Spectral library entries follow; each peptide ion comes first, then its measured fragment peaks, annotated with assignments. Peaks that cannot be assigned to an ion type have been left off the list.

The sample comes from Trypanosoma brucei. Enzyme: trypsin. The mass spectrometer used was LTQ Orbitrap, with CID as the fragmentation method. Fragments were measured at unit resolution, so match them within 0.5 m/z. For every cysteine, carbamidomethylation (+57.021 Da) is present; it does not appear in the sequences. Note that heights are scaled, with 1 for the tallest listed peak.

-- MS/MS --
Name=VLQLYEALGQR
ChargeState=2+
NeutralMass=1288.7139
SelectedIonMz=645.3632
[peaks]
(303.3,0.13) y2
(341.3,0.15) b3
(360.3,0.85) y3
(361.3,0.25) y3 iso1
(473.5,0.41) y4
(539.4,0.40) y9 2+
(544.5,0.16) y5
(636.8,1.00) p-H2O 2+
(673.4,0.18) y6
(746.6,0.30) b6
(817.5,0.18) b7
(836.4,0.32) y7
(930.4,0.84) b8
(931.5,0.28) b8 iso1
(987.5,0.22) b9
(1077.6,0.23) y9
Chance of being right: 99%

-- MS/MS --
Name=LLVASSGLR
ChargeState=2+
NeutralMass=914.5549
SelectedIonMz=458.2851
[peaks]
(175.0,0.04) y1
(227.0,0.32) b2
(326.1,0.10) b3
(345.2,0.09) y3
(397.2,0.12) b4
(432.4,0.10) y4
(449.1,0.75) p-H2O 2+
(519.4,0.19) y5
(553.3,0.04) b6-H2O
(590.5,0.31) y6
(689.6,1.00) y7
Chance of being right: 99%